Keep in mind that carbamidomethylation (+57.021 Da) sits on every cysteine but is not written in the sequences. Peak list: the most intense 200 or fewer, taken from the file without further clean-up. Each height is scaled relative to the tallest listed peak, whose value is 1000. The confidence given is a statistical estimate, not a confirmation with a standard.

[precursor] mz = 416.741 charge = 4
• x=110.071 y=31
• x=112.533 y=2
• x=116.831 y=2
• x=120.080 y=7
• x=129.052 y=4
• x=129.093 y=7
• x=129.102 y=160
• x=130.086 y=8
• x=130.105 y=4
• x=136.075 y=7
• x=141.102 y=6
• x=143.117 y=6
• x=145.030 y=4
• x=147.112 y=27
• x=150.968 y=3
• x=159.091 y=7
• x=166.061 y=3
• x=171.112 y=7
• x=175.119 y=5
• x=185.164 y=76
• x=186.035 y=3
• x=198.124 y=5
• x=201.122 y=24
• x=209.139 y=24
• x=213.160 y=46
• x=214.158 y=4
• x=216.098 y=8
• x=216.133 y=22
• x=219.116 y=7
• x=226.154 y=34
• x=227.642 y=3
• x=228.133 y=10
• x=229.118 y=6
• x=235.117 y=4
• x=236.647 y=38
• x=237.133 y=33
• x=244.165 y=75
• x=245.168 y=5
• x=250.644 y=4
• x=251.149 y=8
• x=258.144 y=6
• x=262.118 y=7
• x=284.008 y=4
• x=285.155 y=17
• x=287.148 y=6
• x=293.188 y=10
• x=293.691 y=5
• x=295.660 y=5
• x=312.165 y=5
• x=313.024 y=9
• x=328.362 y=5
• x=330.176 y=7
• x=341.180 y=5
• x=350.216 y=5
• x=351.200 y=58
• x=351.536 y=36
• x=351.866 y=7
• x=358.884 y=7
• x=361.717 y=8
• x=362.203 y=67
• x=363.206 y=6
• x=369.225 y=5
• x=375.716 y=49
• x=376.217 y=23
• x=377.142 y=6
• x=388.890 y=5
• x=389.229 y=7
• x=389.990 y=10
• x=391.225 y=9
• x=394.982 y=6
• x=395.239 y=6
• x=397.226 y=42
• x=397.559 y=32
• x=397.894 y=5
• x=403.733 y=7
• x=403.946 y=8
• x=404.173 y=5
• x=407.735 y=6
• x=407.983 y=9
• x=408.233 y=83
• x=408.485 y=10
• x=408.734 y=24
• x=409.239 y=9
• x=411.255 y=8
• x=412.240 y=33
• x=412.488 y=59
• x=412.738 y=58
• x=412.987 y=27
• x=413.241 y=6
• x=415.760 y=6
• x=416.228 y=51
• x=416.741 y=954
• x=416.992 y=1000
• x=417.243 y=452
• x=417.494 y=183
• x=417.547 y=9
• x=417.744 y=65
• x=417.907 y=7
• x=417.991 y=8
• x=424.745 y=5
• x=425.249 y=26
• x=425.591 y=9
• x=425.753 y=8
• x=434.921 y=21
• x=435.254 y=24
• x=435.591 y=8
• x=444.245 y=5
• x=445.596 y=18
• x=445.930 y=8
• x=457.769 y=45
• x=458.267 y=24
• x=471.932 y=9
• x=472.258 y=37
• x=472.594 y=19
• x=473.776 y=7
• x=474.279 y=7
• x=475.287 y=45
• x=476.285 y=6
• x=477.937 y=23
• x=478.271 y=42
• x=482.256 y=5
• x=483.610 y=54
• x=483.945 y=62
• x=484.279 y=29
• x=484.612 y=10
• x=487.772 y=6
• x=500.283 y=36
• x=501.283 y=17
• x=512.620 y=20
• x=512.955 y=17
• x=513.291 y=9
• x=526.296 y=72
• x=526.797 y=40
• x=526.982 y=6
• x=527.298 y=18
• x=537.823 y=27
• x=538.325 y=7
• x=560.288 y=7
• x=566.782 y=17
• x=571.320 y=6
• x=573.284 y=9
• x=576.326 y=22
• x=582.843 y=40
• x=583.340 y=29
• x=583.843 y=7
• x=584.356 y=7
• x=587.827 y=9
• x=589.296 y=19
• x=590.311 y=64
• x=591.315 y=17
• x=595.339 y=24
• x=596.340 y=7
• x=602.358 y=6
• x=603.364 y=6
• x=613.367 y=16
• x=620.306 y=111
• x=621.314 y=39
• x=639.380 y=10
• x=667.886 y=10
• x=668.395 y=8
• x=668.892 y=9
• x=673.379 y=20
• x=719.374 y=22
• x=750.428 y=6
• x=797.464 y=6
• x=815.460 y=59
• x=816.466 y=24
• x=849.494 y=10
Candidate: SKNGLIHVPKDLSQK
Reliability: 99%
PTMs: none | Theoretical neutral mass: 1662.9417 Da | Share of listed intensity explained: 80% | Bonds covered: 13 of 14 | Measured neutral mass: 1662.935 Da
Marked peaks: imm. H at 110.071 | y1-H2O at 129.102 | y1-NH3 at 130.086 | y1-H2O iso1 at 130.105 | int(GL-CO) at 143.117 | y1 at 147.112 | int(GL) at 171.112 | b2-H2O at 198.124 | int(LS) at 201.122 | int(HV-CO) at 209.139 | int(SQ) at 216.098 | b2 at 216.133 | int(PK) at 226.154 | int(DL) at 229.118 | int(HV) at 237.133 | b5²⁺ at 250.644 | int(IH) at 251.149 | y2-NH3 at 258.144 | int(NGL) at 285.155 | y5-NH3²⁺ at 287.148 | y5²⁺ at 295.660 | b3-H2O at 312.165 | b3 at 330.176 | int(PKD) at 341.180 | int(IHV) at 350.216 | y9³⁺ at 351.200 | y9³⁺ iso1 at 351.536 | b10³⁺ at 358.884 | y3 at 362.203 | y3 iso1 at 363.206 | b7²⁺ at 375.716 | b7²⁺ iso1 at 376.217 | y10³⁺ at 388.890 | y14⁴⁺ at 394.982 | b11³⁺ at 397.226 | b11³⁺ iso1 at 397.559 | b11³⁺ iso2 at 397.894 | y7²⁺ at 408.233 | y7²⁺ iso1 at 408.734 | y7²⁺ iso2 at 409.239 | parent-H2O⁴⁺ at 412.240 | parent-NH3⁴⁺ at 412.488 | parent-NH3⁴⁺ iso1 at 412.738 | parent-NH3⁴⁺ iso2 at 412.987 | parent-NH3⁴⁺ iso3 at 413.241 | parent⁴⁺ at 416.741 | parent⁴⁺ iso1 at 416.992 | parent⁴⁺ iso2 at 417.243 | parent⁴⁺ iso3 at 417.494 | b8²⁺ at 425.249 | b8²⁺ iso1 at 425.753 | b12³⁺ at 434.921 | b12³⁺ iso1 at 435.254 | b12³⁺ iso2 at 435.591 | int(KDLS) at 444.245 | y12³⁺ at 445.596 | y12³⁺ iso1 at 445.930 | y8²⁺ at 457.769 | y8²⁺ iso1 at 458.267 | b9²⁺ at 473.776 | b9²⁺ iso1 at 474.279 | y4 at 475.287 | y13³⁺ at 483.610 | y13³⁺ iso1 at 483.945 | y13³⁺ iso2 at 484.279 | y13³⁺ iso3 at 484.612 | b5 at 500.283 | b5 iso1 at 501.283 | y9²⁺ at 526.296 | y9²⁺ iso1 at 526.797 | y9²⁺ iso2 at 527.298 | b10²⁺ at 537.823 | b10²⁺ iso1 at 538.325 | y5-NH3 at 573.284 | y10²⁺ at 582.843 | y10²⁺ iso1 at 583.340 | y10²⁺ iso2 at 583.843 | y5 at 590.311 | y5 iso1 at 591.315 | b11²⁺ at 595.339 | b6 at 613.367 | y11²⁺ at 639.380 | y12²⁺ at 667.886 | b7 at 750.428 | y7 at 815.460 | y7 iso1 at 816.466 | b8 at 849.494

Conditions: The sample analysed here came from Homo sapiens. Digestion: trypsin. The experiment used HCD for fragmentation.